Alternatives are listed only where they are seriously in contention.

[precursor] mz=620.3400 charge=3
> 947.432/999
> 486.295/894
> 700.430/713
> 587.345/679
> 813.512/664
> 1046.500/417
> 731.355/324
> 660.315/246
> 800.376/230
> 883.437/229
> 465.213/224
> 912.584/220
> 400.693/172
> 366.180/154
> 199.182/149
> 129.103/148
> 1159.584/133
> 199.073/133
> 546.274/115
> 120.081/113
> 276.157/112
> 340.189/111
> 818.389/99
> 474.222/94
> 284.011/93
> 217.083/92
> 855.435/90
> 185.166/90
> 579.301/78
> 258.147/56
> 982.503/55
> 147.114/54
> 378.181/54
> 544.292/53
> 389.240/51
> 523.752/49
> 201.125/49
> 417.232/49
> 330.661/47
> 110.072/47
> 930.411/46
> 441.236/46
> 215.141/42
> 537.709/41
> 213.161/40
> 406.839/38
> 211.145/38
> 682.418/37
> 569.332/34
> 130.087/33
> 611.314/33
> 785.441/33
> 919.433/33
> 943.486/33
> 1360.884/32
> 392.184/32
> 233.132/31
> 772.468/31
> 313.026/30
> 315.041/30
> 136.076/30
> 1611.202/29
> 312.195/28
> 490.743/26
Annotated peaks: 947.43 = b8 | 486.30 = y4 | 700.43 = y6 | 587.35 = y5 | 813.51 = y7 | 1046.50 = b9 | 731.36 = b6 | 660.32 = b5 | 800.38 = b7-H2O | 883.44 = b8-CH4SO | 465.21 = b8-H2O²⁺ | 912.58 = y8 | 400.69 = b7-H2O²⁺ | 366.18 = b6²⁺ | 129.10 = y1-H2O | 1159.58 = b10 | 199.07 = internal SE-H2O | 546.27 = b4 | 276.16 = y2 | 340.19 = internal PLE | 818.39 = b7 | 474.22 = b8²⁺ | 217.08 = internal SE | 185.17 = internal VL-CO | 258.15 = y2-H2O | 982.50 = b9-CH4SO | 147.11 = y1 | 389.24 = y3 | 523.75 = b9²⁺ | 417.23 = b3 | 330.66 = b5²⁺ | 930.41 = b8-NH3 | 441.24 = internal TPLE | 215.14 = internal IT | 213.16 = internal VL | 211.15 = internal PL | 682.42 = y6-H2O | 569.33 = y5-H2O | 130.09 = y1-NH3 | 919.43 = a8 | 312.20 = internal ITP
Hits:
  RM[+15.9949]IENASEVLITPLEK - 99%
Modified residues: oxidation on M2
Elemental formula: C80H139N21O27S
Calculated monoisotopic mass: 1857.9870 Da
Precursor mass error: +6.0 ppm
Source protein: Rho GTPase-activating protein 26 (ARHGAP26, Q9UNA1)
Position in protein: 103-118
Neutral mass: 1857.998 Da
Residues whose order the peaks leave open: R1-I3

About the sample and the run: In terms of species, the sample is from Homo sapiens. Precursors were fragmented using HCD.